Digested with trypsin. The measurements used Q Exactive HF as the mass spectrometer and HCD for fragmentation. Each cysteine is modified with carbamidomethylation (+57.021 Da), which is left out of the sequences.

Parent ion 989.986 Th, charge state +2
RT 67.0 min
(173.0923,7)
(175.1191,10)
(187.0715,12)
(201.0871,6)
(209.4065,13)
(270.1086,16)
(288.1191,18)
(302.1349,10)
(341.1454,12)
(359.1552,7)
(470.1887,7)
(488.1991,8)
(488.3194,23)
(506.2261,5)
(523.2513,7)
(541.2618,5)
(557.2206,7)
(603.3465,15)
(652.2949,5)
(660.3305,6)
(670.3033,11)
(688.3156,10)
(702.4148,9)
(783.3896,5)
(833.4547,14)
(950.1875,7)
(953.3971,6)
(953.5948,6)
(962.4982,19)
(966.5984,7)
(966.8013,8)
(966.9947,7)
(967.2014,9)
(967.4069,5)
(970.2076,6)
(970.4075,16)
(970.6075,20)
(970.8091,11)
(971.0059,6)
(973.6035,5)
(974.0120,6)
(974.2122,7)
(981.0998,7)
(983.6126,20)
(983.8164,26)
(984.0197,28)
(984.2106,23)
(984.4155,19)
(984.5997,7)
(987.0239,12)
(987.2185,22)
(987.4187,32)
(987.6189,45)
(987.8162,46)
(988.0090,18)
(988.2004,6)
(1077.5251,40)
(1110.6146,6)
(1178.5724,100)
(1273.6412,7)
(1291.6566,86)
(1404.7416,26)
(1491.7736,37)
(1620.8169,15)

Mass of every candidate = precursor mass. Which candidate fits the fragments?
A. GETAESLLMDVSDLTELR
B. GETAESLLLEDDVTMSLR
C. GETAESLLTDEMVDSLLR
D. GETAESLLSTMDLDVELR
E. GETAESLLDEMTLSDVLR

C
Matches (b and y ions) = 11 for A, 11 for B, 17 for C, 11 for D and 12 for E.

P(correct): 99%
Annotation:
y1: 175.1191
y4: 488.3194
y5: 603.3465
y6: 702.4148
y7: 833.4547
y8: 962.4982
y9: 1077.5251
y10: 1178.5724
y11: 1291.6566
y12: 1404.7416
y13: 1491.7736
y14: 1620.8169
b2: 187.0715
b3: 288.1191
b4: 359.1552
b5: 488.1991
b7: 688.3156
y11-H2O: 1273.6412
b3-H2O: 270.1086
b4-H2O: 341.1454
b5-H2O: 470.1887
b6-H2O: 557.2206
b7-H2O: 670.3033
b8-H2O: 783.3896
int(TA): 173.0923
int(AE): 201.0871
int(ETA): 302.1349